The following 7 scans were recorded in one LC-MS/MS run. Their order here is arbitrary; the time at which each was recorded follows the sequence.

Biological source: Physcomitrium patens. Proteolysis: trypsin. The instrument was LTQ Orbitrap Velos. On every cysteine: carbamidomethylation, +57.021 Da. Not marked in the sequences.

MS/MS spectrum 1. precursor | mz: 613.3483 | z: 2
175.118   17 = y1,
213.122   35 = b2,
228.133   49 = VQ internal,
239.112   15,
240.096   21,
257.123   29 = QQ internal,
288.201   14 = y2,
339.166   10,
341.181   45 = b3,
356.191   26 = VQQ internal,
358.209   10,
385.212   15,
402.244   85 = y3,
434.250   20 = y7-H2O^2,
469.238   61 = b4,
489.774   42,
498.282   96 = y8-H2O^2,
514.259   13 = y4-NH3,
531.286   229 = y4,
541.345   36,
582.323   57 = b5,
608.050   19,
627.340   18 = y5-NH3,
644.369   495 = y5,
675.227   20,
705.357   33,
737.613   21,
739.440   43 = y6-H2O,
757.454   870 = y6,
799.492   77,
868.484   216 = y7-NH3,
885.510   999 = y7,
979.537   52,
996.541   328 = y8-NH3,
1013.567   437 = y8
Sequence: (+42.01)-AVQQLLENLR, 99%
Retention time: 327.1 min

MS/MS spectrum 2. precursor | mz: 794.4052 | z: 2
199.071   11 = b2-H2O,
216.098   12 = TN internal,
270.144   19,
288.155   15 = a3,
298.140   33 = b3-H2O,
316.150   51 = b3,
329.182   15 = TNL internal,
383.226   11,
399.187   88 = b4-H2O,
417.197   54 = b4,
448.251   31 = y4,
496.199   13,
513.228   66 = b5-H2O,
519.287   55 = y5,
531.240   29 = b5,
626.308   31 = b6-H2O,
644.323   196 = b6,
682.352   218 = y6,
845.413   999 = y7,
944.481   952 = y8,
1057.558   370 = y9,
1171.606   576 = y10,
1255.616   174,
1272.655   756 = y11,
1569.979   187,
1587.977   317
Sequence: (+42.01)-SSVTNLVYYASVSR, 99%
Retention time: 286.4 min

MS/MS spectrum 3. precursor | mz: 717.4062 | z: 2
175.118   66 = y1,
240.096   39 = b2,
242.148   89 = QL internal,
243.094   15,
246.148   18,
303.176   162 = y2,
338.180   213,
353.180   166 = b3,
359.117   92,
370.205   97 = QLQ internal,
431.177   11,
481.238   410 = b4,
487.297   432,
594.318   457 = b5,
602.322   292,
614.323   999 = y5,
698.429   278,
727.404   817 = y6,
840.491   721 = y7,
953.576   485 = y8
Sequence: (-17.03)-QQLQLLLPVDQR, 99%
Retention time: 298.8 min

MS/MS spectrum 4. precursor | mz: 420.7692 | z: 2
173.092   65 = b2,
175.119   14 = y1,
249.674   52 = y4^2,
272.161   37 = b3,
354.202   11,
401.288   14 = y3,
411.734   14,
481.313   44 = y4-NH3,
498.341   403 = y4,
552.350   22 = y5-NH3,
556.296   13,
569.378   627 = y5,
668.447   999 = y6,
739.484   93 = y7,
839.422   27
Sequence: TAVAPLLR, 99%
Retention time: 131.9 min

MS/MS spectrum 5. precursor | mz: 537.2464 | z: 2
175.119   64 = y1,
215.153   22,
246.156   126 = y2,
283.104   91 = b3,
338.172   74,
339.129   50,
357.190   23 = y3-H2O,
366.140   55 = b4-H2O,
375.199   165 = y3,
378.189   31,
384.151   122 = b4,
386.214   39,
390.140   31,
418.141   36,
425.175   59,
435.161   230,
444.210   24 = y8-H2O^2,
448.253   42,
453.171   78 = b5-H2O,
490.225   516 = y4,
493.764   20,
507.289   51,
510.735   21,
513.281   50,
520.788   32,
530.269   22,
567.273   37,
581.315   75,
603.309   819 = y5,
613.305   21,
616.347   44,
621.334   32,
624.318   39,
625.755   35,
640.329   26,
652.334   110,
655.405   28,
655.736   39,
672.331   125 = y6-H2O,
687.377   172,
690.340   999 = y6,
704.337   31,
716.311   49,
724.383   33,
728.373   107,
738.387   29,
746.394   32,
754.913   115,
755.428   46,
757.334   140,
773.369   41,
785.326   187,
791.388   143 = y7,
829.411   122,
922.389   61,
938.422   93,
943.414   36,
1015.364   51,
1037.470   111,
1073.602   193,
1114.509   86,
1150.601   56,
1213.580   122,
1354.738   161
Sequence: (-17.03)-QGNTSLDEAR, 99%
Retention time: 98.3 min

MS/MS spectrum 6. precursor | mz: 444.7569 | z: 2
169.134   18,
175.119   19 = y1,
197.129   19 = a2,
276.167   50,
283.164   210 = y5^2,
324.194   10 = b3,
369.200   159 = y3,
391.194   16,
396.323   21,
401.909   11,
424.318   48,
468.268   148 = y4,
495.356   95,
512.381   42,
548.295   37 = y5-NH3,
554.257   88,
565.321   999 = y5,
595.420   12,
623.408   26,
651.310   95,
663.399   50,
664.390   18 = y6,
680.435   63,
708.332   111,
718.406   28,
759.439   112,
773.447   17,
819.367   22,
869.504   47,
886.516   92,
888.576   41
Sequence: (-17.03)-QIVPVGHR, 99%
Retention time: 119.8 min

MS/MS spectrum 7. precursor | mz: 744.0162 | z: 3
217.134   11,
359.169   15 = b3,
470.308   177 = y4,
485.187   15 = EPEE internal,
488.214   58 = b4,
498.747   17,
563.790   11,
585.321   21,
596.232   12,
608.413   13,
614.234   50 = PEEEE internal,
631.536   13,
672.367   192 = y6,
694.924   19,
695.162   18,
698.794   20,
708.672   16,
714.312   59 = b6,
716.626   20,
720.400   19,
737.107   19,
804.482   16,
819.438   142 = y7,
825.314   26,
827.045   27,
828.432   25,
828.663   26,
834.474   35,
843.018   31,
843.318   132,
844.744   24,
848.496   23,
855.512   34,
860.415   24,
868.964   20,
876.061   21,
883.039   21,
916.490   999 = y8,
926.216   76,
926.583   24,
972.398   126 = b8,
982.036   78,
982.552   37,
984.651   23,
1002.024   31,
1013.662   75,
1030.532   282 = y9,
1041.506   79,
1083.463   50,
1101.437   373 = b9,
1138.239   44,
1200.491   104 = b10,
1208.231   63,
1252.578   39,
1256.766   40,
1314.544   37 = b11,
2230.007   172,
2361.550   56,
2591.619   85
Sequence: NPFEPEEEEVNPFSDPVVR, 98%
Retention time: 259.6 min